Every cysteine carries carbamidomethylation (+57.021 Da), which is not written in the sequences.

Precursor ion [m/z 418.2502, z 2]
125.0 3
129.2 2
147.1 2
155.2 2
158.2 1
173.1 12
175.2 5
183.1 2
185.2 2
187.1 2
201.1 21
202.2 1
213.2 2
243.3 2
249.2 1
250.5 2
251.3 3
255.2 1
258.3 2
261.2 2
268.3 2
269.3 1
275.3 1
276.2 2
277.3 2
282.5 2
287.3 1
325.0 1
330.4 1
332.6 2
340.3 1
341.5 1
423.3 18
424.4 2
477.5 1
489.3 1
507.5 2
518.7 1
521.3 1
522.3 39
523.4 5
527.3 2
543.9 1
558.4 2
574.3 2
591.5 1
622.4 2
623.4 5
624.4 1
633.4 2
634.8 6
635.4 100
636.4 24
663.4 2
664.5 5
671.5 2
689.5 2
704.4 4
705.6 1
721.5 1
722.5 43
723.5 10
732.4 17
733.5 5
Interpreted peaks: y1 = 147.1, a2 = 173.1, b2 = 201.1, y2 = 276.2, y3 = 423.3, y3 iso1 = 424.4, y4 = 522.3, y4 iso1 = 523.4, y5 = 635.4, y5 iso1 = 636.4, b6 = 689.5, y6-H2O = 704.4, y6-H2O iso1 = 705.6, y6 = 722.5, y6 iso1 = 723.5
Proposed peptide: LSLVFEK (confident)
Intensity explained: 71% | Bonds covered: 6 of 6 | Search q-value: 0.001 | From protein: Transcription-repair-coupling factor (mfd, Q6MGN1) | Organism: Bdellovibrio bacteriovorus | Precursor neutral mass: 834.486 Da

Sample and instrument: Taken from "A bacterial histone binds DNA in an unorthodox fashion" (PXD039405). Experimental condition: organism: Bdellovibrio bacteriovorus; material: cells; extract: sucrose gradient top fraction (soluble cytosolic proteins); method: LTQ Orbitrap Velos, CID, 120 min stepped gradient. The proteins were cleaved with trypsin. Fragmentation technique: CID. Expect fragment mass errors of up to 0.5 m/z.